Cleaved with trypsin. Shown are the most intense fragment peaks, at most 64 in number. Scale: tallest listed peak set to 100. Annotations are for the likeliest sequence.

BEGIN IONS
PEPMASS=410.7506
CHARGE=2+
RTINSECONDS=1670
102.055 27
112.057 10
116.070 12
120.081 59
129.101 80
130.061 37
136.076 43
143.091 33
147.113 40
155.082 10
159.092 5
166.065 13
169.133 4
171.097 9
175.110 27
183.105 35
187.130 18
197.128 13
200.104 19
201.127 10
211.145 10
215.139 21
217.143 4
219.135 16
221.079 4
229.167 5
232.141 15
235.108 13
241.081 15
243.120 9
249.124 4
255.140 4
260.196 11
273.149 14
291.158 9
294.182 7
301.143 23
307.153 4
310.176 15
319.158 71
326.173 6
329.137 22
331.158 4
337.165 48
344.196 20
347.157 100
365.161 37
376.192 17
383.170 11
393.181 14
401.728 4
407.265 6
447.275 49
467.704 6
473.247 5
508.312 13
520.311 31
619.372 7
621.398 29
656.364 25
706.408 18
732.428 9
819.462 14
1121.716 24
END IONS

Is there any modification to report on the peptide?
Modifications to report: none.

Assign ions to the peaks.
147.113 [y1], 260.196 [y2], 407.265 [y3], 508.312 [y4], 621.398 [y5], 200.104 [b2], 129.101 [y1-H2O], 732.428 [y6-NH3], 120.081 [imm(F)]

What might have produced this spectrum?
AQLTFIK
Conf.: 0.98

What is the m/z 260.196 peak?
The peak at m/z 260.196 comes from y2, that is, the last 2 residues (IK), charge 1+.

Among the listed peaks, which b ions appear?
b2.